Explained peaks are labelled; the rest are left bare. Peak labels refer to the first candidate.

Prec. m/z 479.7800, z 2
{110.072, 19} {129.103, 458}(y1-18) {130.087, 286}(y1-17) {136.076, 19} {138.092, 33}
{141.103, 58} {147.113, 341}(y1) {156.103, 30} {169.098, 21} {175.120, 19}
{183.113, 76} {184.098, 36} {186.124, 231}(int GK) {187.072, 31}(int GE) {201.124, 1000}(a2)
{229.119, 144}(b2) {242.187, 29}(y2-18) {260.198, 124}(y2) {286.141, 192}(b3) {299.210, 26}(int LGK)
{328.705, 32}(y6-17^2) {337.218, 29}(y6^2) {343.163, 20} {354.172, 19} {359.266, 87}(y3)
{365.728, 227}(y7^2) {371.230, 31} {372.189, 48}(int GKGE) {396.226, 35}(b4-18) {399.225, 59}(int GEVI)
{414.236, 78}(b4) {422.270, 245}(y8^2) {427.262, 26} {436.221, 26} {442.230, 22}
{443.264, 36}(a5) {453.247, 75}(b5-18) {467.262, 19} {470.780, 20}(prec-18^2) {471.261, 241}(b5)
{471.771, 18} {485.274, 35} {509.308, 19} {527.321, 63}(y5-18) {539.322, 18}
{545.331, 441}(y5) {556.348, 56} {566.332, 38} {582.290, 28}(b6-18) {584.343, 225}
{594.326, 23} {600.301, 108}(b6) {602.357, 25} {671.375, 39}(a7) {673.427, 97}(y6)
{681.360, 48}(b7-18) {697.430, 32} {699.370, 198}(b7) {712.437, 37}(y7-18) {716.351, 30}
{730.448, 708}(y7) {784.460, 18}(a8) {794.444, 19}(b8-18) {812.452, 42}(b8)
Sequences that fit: {"DLGKGEVIK": 0.90}
Modifications: none | Share of listed intensity explained: 86% | Measured neutral mass: 957.545 Da | Residues the ladder does not order: none

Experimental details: Sample origin: Homo sapiens. Which fragmentation method? HCD.